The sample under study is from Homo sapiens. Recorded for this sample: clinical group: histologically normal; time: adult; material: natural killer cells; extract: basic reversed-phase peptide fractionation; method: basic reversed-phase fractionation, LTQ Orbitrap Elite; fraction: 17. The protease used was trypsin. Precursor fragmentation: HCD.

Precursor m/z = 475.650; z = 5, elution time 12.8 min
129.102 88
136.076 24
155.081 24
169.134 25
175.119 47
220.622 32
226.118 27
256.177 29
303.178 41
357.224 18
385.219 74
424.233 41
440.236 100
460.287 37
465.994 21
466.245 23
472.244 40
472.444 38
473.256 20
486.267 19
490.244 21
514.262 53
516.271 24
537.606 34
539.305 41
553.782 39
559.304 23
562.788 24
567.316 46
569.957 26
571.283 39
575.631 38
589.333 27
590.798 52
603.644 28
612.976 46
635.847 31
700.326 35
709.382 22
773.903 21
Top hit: RVEEGEKEFHVRNPQVHQR (99%)
Chemical formula: C101H160N36O31
Cleavages seen: 15 of 18
Protein match: Platelet-activating factor acetylhydrolase 2, cytoplasmic (PAFAH2, Q99487)
Organism: Homo sapiens
Measured neutral mass: 2373.214 Da
Residues whose order the peaks leave open: R1-V2, V11-N13
Matched peaks:
| m/z | ion |
|---|---|
| 175.119 | y1 |
| 220.622 | y3^2 |
| 226.118 | int(PQ) |
| 256.177 | b2 |
| 303.178 | y2 |
| 357.224 | a3 |
| 385.219 | b3 |
| 424.233 | y10^3 |
| 440.236 | y3 |
| 472.244 | parent-NH3^5 |
| 472.444 | parent-NH3^5 isotope |
| 473.256 | y11^3 |
| 486.267 | a4 |
| 514.262 | b4 |
| 516.271 | y12^3 |
| 537.606 | b13^3 |
| 539.305 | y4 |
| 567.316 | y9^2 |
| 569.957 | b14^3 |
| 571.283 | b5 |
| 635.847 | y10^2 |
| 700.326 | b6 |
| 709.382 | y11^2 |
| 773.903 | y12^2 |